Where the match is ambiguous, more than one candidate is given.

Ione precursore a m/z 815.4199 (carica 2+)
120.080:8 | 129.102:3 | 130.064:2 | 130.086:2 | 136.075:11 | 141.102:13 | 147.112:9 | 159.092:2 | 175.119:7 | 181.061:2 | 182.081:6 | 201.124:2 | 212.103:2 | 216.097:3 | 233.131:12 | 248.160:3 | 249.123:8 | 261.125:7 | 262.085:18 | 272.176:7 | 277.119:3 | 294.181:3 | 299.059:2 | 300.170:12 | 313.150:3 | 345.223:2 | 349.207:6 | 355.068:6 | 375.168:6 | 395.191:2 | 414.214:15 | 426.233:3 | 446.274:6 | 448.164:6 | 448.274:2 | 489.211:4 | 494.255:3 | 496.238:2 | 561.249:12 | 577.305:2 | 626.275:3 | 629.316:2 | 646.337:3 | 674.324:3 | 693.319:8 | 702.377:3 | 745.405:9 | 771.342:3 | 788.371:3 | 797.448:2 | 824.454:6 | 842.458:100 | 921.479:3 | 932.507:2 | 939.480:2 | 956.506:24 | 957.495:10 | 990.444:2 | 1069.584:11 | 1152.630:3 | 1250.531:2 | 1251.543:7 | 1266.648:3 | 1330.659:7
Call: IWNM(+15.99)LNPPAEVTTK 99%
PTMs: oxidation on M4
Chemical formula: C73H116N18O22S
Precursor error: +1.2 ppm
Explained intensity: 68%
Bond coverage: 10 of 13
Source protein: X-ray repair cross-complementing protein 5 (XRCC5, P13010)
Residues: 512-525
Neutral mass: 1628.825 Da
Identified fragments: 147.11 is y1 | 248.16 is y2 | 349.21 is y3 | 448.27 is y4 | 745.41 is y7 | 842.46 is y8 | 956.51 is y9 | 1069.58 is y10 | 1330.66 is y12 | 300.17 is b2 | 414.21 is b3 | 561.25 is b4 | 674.32 is b5 | 788.37 is b6 | 129.10 is y1-H2O | 130.09 is y1-NH3 | 824.45 is y8-H2O | 939.48 is y9-NH3 | 771.34 is b6-NH3 | 272.18 is a2 | 646.34 is a5 | 201.12 is VT internal | 212.10 is NP internal | 233.13 is M(+15.99)L-CO internal | 261.13 is M(+15.99)L internal | 262.09 is NM(+15.99) internal | 375.17 is NM(+15.99)L internal | 395.19 is PPAE internal | 448.16 is WNM(+15.99) internal | 489.21 is NM(+15.99)LN internal | 494.26 is PPAEV internal | 159.09 is immonium W

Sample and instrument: Taxonomy: Homo sapiens. Sample conditions: material: cultured cells; medium: RPMI 1640 with 10% fetal calf serum. The technique used to fragment the peptides was HCD.